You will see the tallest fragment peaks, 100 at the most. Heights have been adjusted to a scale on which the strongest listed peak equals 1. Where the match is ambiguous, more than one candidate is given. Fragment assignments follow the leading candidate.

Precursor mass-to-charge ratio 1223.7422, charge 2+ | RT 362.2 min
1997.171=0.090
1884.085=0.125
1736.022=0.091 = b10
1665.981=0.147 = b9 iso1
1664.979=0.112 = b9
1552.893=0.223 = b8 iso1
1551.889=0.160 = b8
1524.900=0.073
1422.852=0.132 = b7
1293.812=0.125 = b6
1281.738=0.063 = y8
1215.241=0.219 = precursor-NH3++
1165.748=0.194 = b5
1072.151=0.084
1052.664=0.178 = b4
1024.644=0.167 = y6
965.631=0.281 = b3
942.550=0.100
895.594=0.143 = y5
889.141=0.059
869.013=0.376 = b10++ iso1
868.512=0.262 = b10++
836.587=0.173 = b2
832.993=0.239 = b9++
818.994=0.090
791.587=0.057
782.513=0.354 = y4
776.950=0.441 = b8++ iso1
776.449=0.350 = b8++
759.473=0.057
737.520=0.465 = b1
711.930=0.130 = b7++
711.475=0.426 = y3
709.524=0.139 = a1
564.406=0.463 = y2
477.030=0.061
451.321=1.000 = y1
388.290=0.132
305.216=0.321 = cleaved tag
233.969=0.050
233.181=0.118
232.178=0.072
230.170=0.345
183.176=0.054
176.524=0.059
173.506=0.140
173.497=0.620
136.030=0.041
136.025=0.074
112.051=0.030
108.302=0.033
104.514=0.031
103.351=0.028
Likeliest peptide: (+304.21)-K(+304.21)VESLQEEIAFLK(+304.21)
Estimated confidence: 99%
Calculated mass: 2445.4664 Da
Mass error: +1.4 ppm
Explained intensity: 74%
Bonds covered: 12 of 12
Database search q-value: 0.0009
Protein: Vimentin (Vim, P20152)
Residues: 223-235
Measured neutral mass: 2445.470 Da
Residues whose order the peaks leave open: none

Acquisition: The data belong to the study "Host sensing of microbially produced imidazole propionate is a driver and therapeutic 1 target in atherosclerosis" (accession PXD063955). The sample derives from Mus musculus. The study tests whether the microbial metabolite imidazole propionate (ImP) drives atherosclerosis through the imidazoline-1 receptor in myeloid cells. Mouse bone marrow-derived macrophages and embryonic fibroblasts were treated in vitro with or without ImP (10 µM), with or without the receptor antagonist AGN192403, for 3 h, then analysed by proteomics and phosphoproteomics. Digestion was done with trypsin. MS/MS on Orbitrap Fusion, fragmentation by HCD.